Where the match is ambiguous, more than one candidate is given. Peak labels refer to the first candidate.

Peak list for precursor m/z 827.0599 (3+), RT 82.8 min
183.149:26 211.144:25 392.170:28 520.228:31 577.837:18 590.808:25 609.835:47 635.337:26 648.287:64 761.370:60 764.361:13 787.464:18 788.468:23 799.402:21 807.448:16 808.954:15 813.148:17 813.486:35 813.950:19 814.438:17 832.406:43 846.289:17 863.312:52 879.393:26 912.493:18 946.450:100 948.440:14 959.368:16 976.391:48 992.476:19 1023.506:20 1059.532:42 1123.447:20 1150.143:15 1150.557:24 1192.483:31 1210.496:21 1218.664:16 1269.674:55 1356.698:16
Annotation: 392.17 y3; 520.23 y4; 648.29 y5; 761.37 y6; 832.41 y7; 946.45 y8; 1059.53 y9; 1269.67 y11; 635.34 y11^2; 1356.70 y12; 863.31 b7; 976.39 b8; 1210.50 b10; 1192.48 b10-H2O; 183.15 int(PL-CO); 211.14 int(PL)
Best match: (carb)-HSTYDTDLFSPLLNAIQQGC(cam)R (prob. 0.99)
Modifications: carbamylation on the N-terminus and carbamidomethylation on C20
Formula: C106H163N31O36S
Theoretical neutral mass: 2478.1598 Da
Cleavages seen: 11 of 20
Protein match: Alanine--tRNA ligase, mitochondrial (AARS2, Q5JTZ9)
Residues: 281-301
Organism: Homo sapiens
Neutral mass: 2478.158 Da

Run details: Species of origin: Homo sapiens. Proteins were proteolysed with trypsin. The method of fragmentation was HCD.